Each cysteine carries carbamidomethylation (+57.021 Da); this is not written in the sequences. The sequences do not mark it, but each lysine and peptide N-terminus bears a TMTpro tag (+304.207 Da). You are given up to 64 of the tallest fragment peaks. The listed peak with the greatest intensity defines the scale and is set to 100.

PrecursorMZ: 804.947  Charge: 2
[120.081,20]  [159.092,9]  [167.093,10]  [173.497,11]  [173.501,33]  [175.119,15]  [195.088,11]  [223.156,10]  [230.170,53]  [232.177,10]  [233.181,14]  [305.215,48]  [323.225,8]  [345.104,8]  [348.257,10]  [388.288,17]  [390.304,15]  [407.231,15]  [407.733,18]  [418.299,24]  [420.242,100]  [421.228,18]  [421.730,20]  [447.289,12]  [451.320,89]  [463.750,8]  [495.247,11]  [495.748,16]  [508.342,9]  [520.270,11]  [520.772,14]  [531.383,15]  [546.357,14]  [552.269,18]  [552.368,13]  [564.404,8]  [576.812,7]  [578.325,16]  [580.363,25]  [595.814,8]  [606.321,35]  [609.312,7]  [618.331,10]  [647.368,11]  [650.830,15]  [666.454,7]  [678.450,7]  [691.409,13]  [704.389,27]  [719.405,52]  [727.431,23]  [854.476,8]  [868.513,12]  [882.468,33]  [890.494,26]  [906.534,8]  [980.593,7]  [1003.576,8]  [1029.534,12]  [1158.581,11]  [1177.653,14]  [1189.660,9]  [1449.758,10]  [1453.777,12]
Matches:
- DWLYFEK (prob. 99%)
Explained intensity: 46%
Neutral mass: 1607.879 Da
Stretches of unproven order: none
Annotated peaks: 451.320 is y1, 580.363 is y2, 727.431 is y3, 890.494 is y4, 1003.576 is y5, 1189.660 is y6, 420.242 is b1, 606.321 is b2, 719.405 is b3, 882.468 is b4, 1029.534 is b5, 1158.581 is b6, 578.325 is a2, 691.409 is a3, 854.476 is a4, 120.081 is Imm-F, 159.092 is Imm-W, 305.215 is intact tag

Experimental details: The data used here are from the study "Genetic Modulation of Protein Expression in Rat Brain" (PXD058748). Sample species: Rattus norvegicus. The sample: material: whole brain. The peptides come from proteins digested with trypsin. Note that the data were acquired on Orbitrap Fusion with HCD fragmentation.